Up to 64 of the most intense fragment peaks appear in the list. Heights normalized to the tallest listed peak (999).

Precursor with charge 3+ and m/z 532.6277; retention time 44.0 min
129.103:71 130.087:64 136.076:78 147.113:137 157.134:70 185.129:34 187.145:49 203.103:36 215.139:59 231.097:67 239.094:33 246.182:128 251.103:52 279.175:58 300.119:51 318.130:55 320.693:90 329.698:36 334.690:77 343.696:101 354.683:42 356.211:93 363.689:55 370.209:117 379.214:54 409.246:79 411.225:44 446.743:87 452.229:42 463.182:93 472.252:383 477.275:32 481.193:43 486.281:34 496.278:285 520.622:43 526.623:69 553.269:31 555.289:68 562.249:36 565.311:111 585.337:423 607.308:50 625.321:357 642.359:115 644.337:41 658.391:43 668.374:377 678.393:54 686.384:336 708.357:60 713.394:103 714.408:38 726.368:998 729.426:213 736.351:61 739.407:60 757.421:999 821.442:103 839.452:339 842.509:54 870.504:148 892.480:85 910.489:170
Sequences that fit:
  IRSDLTALTESYVK (almost certain, 99%)
Formula: C70H118N18O24
Monoisotopic mass: 1594.8566 Da
Precursor error: +2.9 ppm
Share of listed intensity explained: 86%
Cleavages seen: 10 of 13
Source protein: Ciliary neurotrophic factor (CNTF, P26441)
Residues: 27-40
Order not shown by the fragments: I1-D4
What each peak is:
y1-H2O: 129.103
y1-NH3: 130.087
Y immonium: 136.076
y1: 147.113
internal AL-CO: 157.134
internal AL: 185.129
internal LT-CO: 187.145
internal TE-CO: 203.103
internal LT: 215.139
internal TE: 231.097
y2: 246.182
internal SY: 251.103
internal TES-H2O: 300.119
internal TES: 318.130
b6-H2O²⁺: 334.690
b6²⁺: 343.696
y6-H2O²⁺: 354.683
y6²⁺: 363.689
b7-H2O²⁺: 370.209
b7²⁺: 379.214
y3: 409.246
y7-H2O²⁺: 411.225
y8-H2O²⁺: 446.743
b4: 472.252
b9-H2O²⁺: 477.275
internal TESY: 481.193
b9²⁺: 486.281
y4: 496.278
p-H2O³⁺: 526.623
b5: 585.337
y5-H2O: 607.308
y5: 625.321
a6: 658.391
b6-H2O: 668.374
b6: 686.384
y6-H2O: 708.357
y6: 726.368
a7: 729.426
b7-H2O: 739.407
b7: 757.421
y7-H2O: 821.442
y7: 839.452
a8: 842.509
b8: 870.504
y8-H2O: 892.480
y8: 910.489

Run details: Sample origin: Homo sapiens. The peptides result from digestion with trypsin. Fragmented using HCD.